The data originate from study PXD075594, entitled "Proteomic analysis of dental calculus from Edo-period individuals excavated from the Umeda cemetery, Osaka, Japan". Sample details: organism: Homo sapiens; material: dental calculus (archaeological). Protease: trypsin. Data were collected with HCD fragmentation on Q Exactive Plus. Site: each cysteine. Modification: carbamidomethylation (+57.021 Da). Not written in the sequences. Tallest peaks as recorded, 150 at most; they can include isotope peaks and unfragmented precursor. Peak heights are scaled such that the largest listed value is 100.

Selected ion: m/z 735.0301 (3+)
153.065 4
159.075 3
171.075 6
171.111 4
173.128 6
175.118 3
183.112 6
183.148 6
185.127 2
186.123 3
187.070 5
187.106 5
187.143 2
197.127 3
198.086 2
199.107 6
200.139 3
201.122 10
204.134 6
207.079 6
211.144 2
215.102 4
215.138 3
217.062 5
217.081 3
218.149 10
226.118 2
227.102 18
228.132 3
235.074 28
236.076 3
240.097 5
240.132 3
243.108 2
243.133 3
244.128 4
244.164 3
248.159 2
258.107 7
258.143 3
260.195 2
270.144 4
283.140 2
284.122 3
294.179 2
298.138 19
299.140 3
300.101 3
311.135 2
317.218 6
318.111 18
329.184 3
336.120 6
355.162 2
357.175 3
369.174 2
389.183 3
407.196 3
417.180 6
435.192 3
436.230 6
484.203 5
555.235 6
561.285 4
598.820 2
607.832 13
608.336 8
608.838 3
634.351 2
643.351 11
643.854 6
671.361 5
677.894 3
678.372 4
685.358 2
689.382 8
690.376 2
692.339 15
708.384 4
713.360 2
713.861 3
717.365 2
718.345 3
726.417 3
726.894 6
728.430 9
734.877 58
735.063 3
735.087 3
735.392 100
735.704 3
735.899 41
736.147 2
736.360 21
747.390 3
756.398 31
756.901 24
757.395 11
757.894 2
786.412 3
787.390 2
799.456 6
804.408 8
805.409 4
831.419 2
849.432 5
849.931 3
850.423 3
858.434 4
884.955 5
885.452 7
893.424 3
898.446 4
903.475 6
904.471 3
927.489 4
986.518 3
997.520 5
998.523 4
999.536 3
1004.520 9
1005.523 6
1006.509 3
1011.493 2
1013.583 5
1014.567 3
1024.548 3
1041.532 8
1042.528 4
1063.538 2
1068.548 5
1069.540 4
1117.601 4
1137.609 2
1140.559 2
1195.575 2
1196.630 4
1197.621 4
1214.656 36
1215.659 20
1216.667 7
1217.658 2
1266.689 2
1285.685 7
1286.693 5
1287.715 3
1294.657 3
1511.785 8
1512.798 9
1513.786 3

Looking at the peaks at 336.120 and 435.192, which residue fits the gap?
A residue mass of 99.068, that of valine (V), matches the observed gap of 99.072.

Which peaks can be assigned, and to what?
mz,ion
218.149,y2
317.218,y3
561.285,y5
689.382,y6
804.408,y7
903.475,y8
1004.520,y9
1117.601,y10
1214.656,y11
607.832,y11(2+)
1285.685,y12
643.351,y12(2+)
1511.785,y14
756.398,y14(2+)
849.432,y16(2+)
884.955,y17(2+)
235.074,b2
336.120,b3
435.192,b4
200.139,y2-H2O
201.122,y2-NH3
671.361,y6-H2O
986.518,y9-H2O
1197.621,y11-NH3
598.820,y11-H2O(2+)
634.351,y12-H2O(2+)
747.390,y14-H2O(2+)
171.075,b2-CH4SO
217.062,b2-H2O
318.111,b3-H2O
417.180,b4-H2O
207.079,a2
407.196,a4
159.075,int. GE-CO
171.111,int. VA
183.148,int. PL-CO
187.070,int. GE
187.106,int. VN(+0.98)-CO
187.143,int. LT-CO
197.127,int. LT-H2O
199.107,int. EP-CO
211.144,int. PL
215.102,int. VN(+0.98)
215.138,int. LT
227.102,int. EP
228.132,int. VAG
240.097,int. AGE-H2O
240.132,int. KE-H2O
244.128,int. N(+0.98)K
258.107,int. AGE
258.143,int. KE
284.122,int. GEP
298.138,int. PEA
355.162,int. AGEP
357.175,int. VAGE
236.076,b2 iso1
299.140,int. PEA iso1
608.336,y11(2+) iso1
608.838,y11(2+) iso2
643.854,y12(2+) iso1
756.901,y14(2+) iso1
805.409,y7 iso1
849.931,y16(2+) iso1
885.452,y17(2+) iso1
904.471,y8 iso1
1005.523,y9 iso1
1215.659,y11 iso1
1216.667,y11 iso2
1286.693,y12 iso1
1512.798,y14 iso1

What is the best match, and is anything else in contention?
M(+15.99)STVAGEPEAPLTVN(+0.98)KEDVAK (prob. 0.99)

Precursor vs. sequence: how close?
The calculated m/z is 735.0315, so the error is -1.9 ppm.

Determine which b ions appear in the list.
b2, b3 and b4.